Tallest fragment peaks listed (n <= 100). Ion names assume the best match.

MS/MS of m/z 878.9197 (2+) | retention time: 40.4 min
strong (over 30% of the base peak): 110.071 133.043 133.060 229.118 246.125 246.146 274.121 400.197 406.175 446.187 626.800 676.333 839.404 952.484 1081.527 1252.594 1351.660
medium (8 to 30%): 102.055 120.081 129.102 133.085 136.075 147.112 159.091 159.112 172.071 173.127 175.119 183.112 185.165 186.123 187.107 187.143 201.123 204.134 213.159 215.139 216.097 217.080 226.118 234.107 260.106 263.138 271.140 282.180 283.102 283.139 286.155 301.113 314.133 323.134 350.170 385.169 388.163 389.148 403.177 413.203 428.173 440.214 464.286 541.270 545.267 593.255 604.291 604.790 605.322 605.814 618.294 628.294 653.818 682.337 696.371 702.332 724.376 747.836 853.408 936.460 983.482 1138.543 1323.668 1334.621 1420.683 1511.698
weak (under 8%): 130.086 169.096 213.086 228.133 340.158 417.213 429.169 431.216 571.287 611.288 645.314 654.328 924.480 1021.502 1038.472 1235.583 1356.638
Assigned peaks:
133.060  y1 +N
246.146  y2 +L
406.175  y3 +C(+57.02)
263.138  b2 +VY
400.197  b3 +H
611.288  b5 +PN
724.376  b6 +I
839.404  b7 +D
952.484  b8 +L
1081.527  b9 +E
541.270  b9^2
1138.543  b10 +G
1252.594  b11 +N
626.800  b11^2
1351.660  b12 +V
676.333  b12^2
1511.698  b13 +C(+57.02)
228.133  y2-H2O
229.118  y2-NH3
388.163  y3-H2O
389.148  y3-NH3
747.836  b13-NH3^2
1323.668  a12
172.071  int. GN
246.125  int. C(+57.02)L-CO
260.106  int. VC(+57.02)
271.140  int. GNV
274.121  int. C(+57.02)L
283.102  int. EGN-H2O
301.113  int. EGN
440.214  int. PNID
682.337  int. PNIDLE
102.055  immonium E
110.071  immonium H
133.043  immonium C(cam)
136.075  immonium Y
Leading candidate: VYHPNIDLEGNVC(+57.02)LN (near certain)
Modified residues: carbamidomethylation on C13 | Monoisotopic mass: 1755.8250 Da | Error: -0.1 ppm | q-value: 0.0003 | Peptide ends: one end was not made by the enzyme

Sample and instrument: The sample analysed here came from Arabidopsis thaliana. Recorded for this sample: material: anthers; time: flower stage 12-15; genotype: wild type; extract: anti-FLAG immunoprecipitation. Protein cleavage by trypsin. Instrument = LTQ; fragmentation = HCD.